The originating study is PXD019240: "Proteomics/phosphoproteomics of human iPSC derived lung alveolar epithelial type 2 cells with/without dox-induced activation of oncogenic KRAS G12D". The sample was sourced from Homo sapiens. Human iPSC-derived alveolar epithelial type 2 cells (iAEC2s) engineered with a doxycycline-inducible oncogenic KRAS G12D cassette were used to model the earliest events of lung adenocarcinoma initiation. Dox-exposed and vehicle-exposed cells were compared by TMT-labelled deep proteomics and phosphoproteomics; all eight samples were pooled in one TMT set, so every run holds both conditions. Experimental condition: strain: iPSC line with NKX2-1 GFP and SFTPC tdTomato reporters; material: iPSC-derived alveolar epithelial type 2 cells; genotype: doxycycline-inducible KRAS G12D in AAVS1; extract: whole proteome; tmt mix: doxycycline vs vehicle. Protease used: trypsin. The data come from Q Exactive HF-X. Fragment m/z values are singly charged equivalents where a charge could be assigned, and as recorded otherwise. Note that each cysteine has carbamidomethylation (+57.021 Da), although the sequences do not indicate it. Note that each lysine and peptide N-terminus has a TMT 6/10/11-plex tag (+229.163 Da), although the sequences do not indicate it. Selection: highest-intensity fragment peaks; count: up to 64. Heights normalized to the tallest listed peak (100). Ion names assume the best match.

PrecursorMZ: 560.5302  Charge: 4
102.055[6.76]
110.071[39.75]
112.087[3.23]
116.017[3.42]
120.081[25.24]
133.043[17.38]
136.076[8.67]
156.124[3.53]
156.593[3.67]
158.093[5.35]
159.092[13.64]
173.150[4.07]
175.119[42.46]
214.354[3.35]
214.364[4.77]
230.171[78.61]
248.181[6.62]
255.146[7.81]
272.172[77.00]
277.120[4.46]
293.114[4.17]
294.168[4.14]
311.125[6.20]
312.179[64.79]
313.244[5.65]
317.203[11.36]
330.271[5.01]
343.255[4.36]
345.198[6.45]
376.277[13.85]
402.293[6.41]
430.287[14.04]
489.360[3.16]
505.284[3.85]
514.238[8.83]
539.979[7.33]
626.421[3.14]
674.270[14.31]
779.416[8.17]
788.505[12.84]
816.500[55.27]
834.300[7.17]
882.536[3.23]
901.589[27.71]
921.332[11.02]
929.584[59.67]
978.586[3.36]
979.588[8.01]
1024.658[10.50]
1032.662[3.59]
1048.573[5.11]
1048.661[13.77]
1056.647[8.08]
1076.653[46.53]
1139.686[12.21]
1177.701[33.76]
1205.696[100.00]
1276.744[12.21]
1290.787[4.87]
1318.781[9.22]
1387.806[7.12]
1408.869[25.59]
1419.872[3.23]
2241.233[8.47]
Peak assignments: b6+ at 1205.696, whole tag at 230.171, y2+ at 312.179, b4+ at 929.584, b3+ at 816.500, b5+ at 1076.653, y1+ at 175.119, Imm-H at 110.071, a6+ at 1177.701, a4+ at 901.589, Imm-F at 120.081, Imm-C(cam) at 133.043, y5+ at 674.270, a5+ at 1048.661, a3+ at 788.505, a1+ at 317.203, y7+ at 921.332, b7+ at 1318.781, y4+ at 514.238, y6+ at 834.300, b8-H2O+ at 1387.806, Imm-E at 102.055, b1+ at 345.198, y1-NH3+ at 158.093, a7+ at 1290.787, int FE at 277.120, y2-H2O+ at 294.168, y2++ at 156.593, Imm-R-NH3 at 112.087
Best candidate: DNKIFEISCCSDHR
Confidence: 99%
Lower-ranked matches: none
Chemical formula: C88[13C]8H153N25[15N]2O30S2 | Calculated monoisotopic mass: 2238.0927 Da | Mass error: -0.5 ppm | Explained intensity: 69% | Bonds covered: 11 of 13 | Protein match: Sialate O-acetylesterase (SIAE, Q9HAT2) | Order taken from the database: N2-K3, S11-D12